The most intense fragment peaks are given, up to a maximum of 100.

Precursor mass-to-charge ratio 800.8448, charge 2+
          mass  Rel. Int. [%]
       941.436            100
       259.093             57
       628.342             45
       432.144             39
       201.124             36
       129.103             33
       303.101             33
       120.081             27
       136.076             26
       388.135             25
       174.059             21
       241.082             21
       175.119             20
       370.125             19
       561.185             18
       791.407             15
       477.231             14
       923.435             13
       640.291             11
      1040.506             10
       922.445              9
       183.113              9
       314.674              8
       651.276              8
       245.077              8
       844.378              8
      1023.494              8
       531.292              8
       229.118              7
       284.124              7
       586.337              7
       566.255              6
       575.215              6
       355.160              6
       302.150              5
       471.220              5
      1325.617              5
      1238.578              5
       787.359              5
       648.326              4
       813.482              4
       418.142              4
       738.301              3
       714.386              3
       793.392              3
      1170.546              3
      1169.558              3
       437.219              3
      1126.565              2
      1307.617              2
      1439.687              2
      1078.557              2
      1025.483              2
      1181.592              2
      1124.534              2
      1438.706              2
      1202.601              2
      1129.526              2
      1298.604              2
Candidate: (ac)-MEEEVPGFYGESGK
Estimated probability: 99%
Could also be: none
Modified residues: acetylation on the N-terminus | Elemental formula: C70H101N15O26S | Share of listed intensity explained: 71% | Cleavages seen: 9 of 13 | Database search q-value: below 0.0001 | Protein match: RCC1 and BTB domain-containing protein 2 (Rcbtb2, Q99LJ7) | Residues: 1-14 | Taxon: Mus musculus | Order not shown by the fragments: G10-K14
Peak identities: 120.081 F immonium; 129.103 y(1)-H2O; 136.076 Y immonium; 174.059 b(1); 201.124 int EV-CO; 229.118 int EV; 241.082 int EE-H2O; 259.093 int EE; 302.150 int PGF; 303.101 b(2); 370.125 int EEE-H2O; 388.135 int EEE; 432.144 b(3); 471.220 y(9)++; 477.231 y(5); 561.185 b(4); 640.291 y(6); 651.276 int PGFYGE; 787.359 y(7); 844.378 y(8); 923.435 y(9)-H2O; 941.436 y(9); 1040.506 y(10); 1169.558 y(11); 1298.604 y(12)

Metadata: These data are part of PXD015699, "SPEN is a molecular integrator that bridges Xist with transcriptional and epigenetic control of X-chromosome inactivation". The sample derives from Mus musculus. The sample: material: nuclear extract; extract: GFP-trap immunoprecipitate. Digested with trypsin. The peptide ions were fragmented by HCD; the mass spectrometer was Q Exactive HF-X.